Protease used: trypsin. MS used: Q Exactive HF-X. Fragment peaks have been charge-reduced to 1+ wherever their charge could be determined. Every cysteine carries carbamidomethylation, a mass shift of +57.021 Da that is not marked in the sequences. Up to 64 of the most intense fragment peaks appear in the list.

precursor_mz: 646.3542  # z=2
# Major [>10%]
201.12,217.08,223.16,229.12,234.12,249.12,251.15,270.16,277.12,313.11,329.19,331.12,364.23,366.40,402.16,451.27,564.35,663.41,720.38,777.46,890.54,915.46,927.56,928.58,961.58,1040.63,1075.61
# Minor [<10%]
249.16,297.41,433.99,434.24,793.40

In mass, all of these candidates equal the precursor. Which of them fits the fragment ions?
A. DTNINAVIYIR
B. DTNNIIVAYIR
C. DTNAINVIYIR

C
Matched b and y ions by option: 7 for A, 5 for B and 9 for C.

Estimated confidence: 99%
Peak labels: 451.27 (y3 +YIR), 564.35 (y4 +I), 663.41 (y5 +V), 777.46 (y6 +N), 890.54 (y7 +I), 961.58 (y8 +A), 217.08 (b2 +DT), 331.12 (b3 +N), 402.16 (b4 +A), 434.24 (y3-NH3), 313.11 (b3-H2O)